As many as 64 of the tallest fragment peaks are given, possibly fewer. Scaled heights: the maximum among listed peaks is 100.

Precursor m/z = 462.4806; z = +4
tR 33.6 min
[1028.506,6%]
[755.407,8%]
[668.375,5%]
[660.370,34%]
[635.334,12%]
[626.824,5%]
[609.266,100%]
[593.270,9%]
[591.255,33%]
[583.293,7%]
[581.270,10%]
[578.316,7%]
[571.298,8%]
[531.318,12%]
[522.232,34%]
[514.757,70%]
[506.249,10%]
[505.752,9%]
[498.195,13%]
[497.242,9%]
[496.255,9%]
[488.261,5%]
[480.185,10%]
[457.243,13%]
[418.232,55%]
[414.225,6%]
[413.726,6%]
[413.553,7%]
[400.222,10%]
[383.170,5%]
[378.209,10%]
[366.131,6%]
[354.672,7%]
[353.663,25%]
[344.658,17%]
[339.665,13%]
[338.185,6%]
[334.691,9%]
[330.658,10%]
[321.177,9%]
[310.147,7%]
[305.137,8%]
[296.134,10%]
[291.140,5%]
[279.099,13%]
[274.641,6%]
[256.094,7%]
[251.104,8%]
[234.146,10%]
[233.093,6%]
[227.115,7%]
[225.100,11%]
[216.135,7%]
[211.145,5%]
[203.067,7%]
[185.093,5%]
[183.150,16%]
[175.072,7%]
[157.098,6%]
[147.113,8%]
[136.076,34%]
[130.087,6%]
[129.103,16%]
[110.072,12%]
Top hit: SRYDSPIN[+0.9840]SASHIPSSK
Estimated confidence: 99%
Modified residues: deamidation on N8 | Molecular formula: C78H123N23O29 | Calculated monoisotopic mass: 1845.8857 Da | Precursor error: +4.1 ppm | Cleavages seen: 13 of 16 | Protein match: Actin-binding LIM protein 1 (ABLIM1, O14639) | Position in protein: 636-652 | Measured neutral mass: 1845.893 Da | Stretches of unproven order: S1-D4
Fragment assignments: 110.072 is Imm-H; 129.103 is y1-H2O; 130.087 is y1-NH3; 136.076 is Imm-Y; 147.113 is y1; 157.098 is int. SP-CO; 175.072 is int. SS; 183.150 is int. PI-CO; 185.093 is int. SP; 203.067 is int. DS; 211.145 is int. PI; 216.135 is y2-H2O; 225.100 is int. SH; 227.115 is b2-NH3; 234.146 is y2; 251.104 is int. YD-CO; 279.099 is int. YD; 296.134 is b5-H2O^2+; 305.137 is b5^2+; 321.177 is y3; 334.691 is y6^2+; 338.185 is int. SHI; 344.658 is b6-H2O^2+; 353.663 is b6^2+; 366.131 is int. YDS; 378.209 is y7^2+; 383.170 is int. SASH; 400.222 is y4-H2O; 413.553 is y12^3+; 413.726 is y8^2+; 414.225 is y8^2+ isotope; 418.232 is y4; 457.243 is y9^2+; 505.752 is y10-H2O^2+; 514.757 is y10^2+; 522.232 is b4; 531.318 is y5; 571.298 is y11^2+; 581.270 is b11-H2O^2+; 591.255 is b5-H2O; 609.266 is b5; 668.375 is y6; 755.407 is y7; 1028.506 is y10

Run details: The sample was prepared from Homo sapiens. Acquired with HCD fragmentation.